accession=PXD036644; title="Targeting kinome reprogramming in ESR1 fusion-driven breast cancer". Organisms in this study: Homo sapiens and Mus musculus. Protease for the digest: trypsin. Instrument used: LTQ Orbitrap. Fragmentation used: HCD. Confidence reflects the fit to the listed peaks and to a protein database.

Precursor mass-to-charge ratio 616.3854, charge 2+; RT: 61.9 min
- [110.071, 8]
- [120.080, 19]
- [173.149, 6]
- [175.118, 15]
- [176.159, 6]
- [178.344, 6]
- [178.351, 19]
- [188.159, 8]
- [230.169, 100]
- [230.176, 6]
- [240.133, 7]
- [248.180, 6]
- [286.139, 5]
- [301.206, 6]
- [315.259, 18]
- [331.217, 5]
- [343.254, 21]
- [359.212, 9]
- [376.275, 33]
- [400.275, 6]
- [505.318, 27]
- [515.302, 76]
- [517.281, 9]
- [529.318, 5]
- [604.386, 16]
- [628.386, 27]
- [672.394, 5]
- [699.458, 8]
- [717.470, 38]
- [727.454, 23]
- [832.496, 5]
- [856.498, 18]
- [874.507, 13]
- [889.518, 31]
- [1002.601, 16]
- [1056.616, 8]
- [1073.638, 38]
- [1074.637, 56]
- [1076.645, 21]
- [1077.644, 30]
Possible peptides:
1) [+229.1629]-LGDLVEK[+229.1629] | 99%
PTMs: a TMT 6/10/11-plex tag on the N-terminus and a TMT 6/10/11-plex tag on K7
Precursor error: -2.2 ppm
Bonds covered: 6 of 6
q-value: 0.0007
Residues whose order the peaks leave open: none
Fragment ions: 376.275 y1, 505.318 y2, 604.386 y3, 717.470 y4, 832.496 y5, 889.518 y6, 343.254 b1, 400.275 b2, 515.302 b3, 628.386 b4, 727.454 b5, 856.498 b6, 699.458 y4-H2O, 315.259 a1, 286.139 GDL internal, 230.169 whole tag